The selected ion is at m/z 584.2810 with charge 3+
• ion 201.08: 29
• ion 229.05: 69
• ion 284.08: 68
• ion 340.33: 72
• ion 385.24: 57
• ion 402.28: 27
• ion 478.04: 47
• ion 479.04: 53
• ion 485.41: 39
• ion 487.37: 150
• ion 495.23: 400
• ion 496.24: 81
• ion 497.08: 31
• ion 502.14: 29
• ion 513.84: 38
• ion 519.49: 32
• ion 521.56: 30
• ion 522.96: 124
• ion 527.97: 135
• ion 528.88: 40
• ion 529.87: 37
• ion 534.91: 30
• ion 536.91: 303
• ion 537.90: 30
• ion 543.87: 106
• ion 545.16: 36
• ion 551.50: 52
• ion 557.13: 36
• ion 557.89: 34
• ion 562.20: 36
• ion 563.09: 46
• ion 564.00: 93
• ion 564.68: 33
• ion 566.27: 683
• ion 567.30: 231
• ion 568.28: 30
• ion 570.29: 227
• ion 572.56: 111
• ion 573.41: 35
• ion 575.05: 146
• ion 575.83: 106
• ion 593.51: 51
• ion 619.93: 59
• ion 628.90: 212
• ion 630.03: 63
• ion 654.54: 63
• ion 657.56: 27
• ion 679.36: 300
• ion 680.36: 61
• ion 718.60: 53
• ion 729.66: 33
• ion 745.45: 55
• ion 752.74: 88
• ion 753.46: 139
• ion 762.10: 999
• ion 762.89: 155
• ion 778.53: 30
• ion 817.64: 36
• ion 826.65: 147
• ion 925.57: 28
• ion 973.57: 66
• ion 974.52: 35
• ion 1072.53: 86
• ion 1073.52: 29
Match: VESQEREDVLAGM[+15.9949]SGK 99%
Modifications: oxidation on M13
Chemical formula: C70H119N21O29S
Bond coverage: 8 of 15
Source protein: DNA topoisomerase 2-beta (TOP2B, Q02880)
Species: Homo sapiens
Precursor neutral mass: 1749.821 Da
Residues whose order the peaks leave open: E5-D8, G12-K16
Identified fragments: 201.08 a2, 229.05 b2, 487.37 b8^2, 495.23 y5, 496.24 y5+i, 527.97 b9-H2O^2, 536.91 b9^2, 566.27 y6, 567.30 y6+i, 628.90 b11^2, 654.54 y12^2, 679.36 y7, 680.36 y7+i, 718.60 y13^2, 762.10 y14^2, 778.53 y8, 826.65 y15^2, 973.57 b8, 974.52 b8+i, 1072.53 b9, 1073.52 b9+i

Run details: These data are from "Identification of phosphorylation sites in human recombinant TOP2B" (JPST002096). The sample was obtained from Homo sapiens. The sample: strain: HEK293 (protein source); material: recombinant deubiquitinated TOP2B protein, gel band; method: nano C18 LC-MS/MS, LTQ-Orbitrap Velos Pro, CID top-10. The proteins had been digested by trypsin. Which fragmentation method? CID. Fragment tolerance: 0.5 m/z.